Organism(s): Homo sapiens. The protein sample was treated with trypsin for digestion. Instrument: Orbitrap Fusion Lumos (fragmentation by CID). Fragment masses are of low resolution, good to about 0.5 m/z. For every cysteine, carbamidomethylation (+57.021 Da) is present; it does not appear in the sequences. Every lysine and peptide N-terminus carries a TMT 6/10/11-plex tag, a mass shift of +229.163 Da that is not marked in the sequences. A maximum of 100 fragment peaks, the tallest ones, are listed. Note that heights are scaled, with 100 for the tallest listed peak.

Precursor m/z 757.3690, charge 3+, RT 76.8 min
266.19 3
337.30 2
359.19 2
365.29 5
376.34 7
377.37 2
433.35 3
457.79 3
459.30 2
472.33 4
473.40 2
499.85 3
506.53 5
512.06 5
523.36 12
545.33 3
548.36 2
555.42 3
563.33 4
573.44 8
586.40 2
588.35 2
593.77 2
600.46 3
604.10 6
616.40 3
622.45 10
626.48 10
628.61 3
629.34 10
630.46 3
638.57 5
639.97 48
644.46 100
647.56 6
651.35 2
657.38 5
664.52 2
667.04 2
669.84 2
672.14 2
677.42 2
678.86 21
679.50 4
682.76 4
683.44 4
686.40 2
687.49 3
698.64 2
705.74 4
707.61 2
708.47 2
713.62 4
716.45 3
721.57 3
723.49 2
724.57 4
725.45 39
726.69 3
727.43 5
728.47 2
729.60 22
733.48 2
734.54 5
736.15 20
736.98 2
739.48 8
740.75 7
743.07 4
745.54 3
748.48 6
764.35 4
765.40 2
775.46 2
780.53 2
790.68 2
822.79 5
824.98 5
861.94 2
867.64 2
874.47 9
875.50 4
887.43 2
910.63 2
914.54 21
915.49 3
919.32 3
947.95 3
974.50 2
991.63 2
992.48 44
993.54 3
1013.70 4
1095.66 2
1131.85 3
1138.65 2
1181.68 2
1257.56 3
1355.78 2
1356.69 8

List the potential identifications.
M[+15.9949]DAPDGCPPAVYEVM[+15.9949]K
Probability correct: 0.99

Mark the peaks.
376.34: y1; 523.36: y2; 563.33: b3; 593.77: b9²⁺; 622.45: y3; 629.34: b10²⁺; 639.97: y9²⁺; 678.86: b11²⁺; 733.48: y4-H2O; 748.48: y11²⁺; 775.46: b5; 824.98: b13²⁺; 874.47: b14²⁺; 914.54: y5; 915.49: y5 M+1; 992.48: b7; 993.54: b7 M+1; 1013.70: y6; 1181.68: y8; 1257.56: b10; 1356.69: b11